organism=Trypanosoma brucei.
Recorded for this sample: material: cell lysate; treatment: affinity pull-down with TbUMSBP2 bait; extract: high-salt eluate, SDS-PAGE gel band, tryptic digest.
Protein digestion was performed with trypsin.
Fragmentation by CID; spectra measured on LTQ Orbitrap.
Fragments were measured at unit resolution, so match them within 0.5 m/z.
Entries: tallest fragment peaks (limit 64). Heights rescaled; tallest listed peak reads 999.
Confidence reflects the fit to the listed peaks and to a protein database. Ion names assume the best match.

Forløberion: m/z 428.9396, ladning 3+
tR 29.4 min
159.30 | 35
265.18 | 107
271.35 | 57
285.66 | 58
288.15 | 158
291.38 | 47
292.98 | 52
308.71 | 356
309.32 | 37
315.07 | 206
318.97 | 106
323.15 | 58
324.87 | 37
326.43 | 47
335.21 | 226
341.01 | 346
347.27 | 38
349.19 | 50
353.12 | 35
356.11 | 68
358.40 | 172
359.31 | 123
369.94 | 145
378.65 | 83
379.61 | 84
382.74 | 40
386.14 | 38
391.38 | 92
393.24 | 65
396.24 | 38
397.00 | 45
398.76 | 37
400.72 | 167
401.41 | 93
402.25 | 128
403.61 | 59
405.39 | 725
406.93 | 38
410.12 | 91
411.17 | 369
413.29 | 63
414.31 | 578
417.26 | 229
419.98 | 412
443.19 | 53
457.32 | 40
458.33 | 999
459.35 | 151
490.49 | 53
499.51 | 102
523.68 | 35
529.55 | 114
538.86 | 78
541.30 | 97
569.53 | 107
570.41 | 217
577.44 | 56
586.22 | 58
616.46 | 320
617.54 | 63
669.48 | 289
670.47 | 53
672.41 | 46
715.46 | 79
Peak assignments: 458.33 y4; 405.39 b8-H2O^2; 414.31 b8^2; 308.71 y6^2; 616.46 y6; 669.48 b6; 335.21 b6^2; 570.41 b5; 358.40 y7^2; 288.15 y2; 459.35 y4 isotope; 369.94 b7-H2O^2; 265.18 y5^2; 499.51 b10^2; 401.41 y3; 378.65 b7^2; 715.46 y7; 617.54 y6 isotope; 670.47 b6 isotope; 457.32 b4
Proposed sequence: KINTLVSAGIIR
Assignment confidence: firm
PTMs: none
Intensity explained: 55%
Bond coverage: 7 of 11
From protein: Stress-induced protein sti1, putative (Tb05.26K5.210, Q57ZX0)
Protein positions: 536-547
Order not fixed by the main ion series: K1-T4, I11-R12